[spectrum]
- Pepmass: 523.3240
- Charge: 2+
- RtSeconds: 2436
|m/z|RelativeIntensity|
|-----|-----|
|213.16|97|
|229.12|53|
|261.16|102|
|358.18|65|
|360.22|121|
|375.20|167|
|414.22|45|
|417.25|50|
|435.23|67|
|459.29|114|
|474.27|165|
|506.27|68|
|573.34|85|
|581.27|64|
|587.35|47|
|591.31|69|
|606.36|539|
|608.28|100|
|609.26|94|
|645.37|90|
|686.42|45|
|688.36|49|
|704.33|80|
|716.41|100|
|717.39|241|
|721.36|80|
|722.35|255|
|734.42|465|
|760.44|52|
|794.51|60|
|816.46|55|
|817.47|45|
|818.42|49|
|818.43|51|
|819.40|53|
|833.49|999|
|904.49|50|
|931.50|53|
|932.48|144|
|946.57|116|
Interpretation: VIVQFVVNK
Chance of being right: 99%
Modifications: none | Chemical formula: C50H84N12O12 | Calculated mass: 1044.6332 Da | Precursor error: +0.3 ppm | Bonds covered: 7 of 8 | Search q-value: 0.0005 | Precursor neutral mass: 1044.633 Da
Peak identities: 261.16 (y2); 360.22 (y3); 459.29 (y4); 606.36 (y5); 734.42 (y6); 833.49 (y7); 417.25 (y7²⁺); 946.57 (y8); 213.16 (b2); 587.35 (b5); 686.42 (b6); 717.39 (y6-NH3); 816.46 (y7-NH3); 375.20 (int. VQF); 474.27 (int. VQFV)

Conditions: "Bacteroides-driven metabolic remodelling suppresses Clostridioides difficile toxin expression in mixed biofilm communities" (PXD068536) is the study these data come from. The sample material stems from Phocaeicola dorei CL02T00C15. Recorded for this sample: strain: CL02T00C15; medium: SAB+ broth. Protease used: trypsin. The instrument in this experiment was timsTOF Pro.